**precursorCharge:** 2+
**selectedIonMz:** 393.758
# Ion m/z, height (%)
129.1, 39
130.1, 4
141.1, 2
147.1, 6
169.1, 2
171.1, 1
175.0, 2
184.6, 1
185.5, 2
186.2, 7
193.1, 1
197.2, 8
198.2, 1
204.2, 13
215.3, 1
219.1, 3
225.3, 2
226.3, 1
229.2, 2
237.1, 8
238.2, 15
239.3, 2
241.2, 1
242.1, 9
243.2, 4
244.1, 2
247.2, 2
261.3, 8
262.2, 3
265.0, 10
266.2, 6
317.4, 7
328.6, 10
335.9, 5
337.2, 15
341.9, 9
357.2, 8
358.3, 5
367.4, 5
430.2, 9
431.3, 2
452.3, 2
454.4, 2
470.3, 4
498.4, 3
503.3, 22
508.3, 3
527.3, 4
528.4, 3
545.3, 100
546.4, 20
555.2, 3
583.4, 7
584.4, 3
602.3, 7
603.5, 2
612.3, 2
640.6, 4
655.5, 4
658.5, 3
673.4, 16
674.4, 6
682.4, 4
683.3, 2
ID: LKDLIGK
P(correct): 0.98
Molecular formula: C36H67N9O10; Matched intensity: 58%; Bonds covered: 6 of 6; Order taken from the database: none
Ion assignments: 129.1 (y1-18), 147.1 (y1), 186.2 (y2-18), 204.2 (y2), 242.1 (b2), 337.2 (y6^2+), 357.2 (b3), 430.2 (y4), 431.3 (y4 isotope), 470.3 (b4), 527.3 (y5-18), 545.3 (y5), 546.4 (y5 isotope), 583.4 (b5), 584.4 (b5 isotope), 655.5 (y6-18), 673.4 (y6), 674.4 (y6 isotope)

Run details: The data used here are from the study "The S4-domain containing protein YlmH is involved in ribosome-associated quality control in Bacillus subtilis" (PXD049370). The origin of the sample is Bacillus subtilis subsp. subtilis str. 168. Sample details: strain: 168; material: cells; medium: LB; extract: anti-FLAG affinity pull-down, in-gel tryptic digest. The enzyme used for digestion was trypsin. Measurements were performed with Q Exactive Plus as the instrument. Low-resolution MS/MS; allow 0.5 m/z on fragment masses.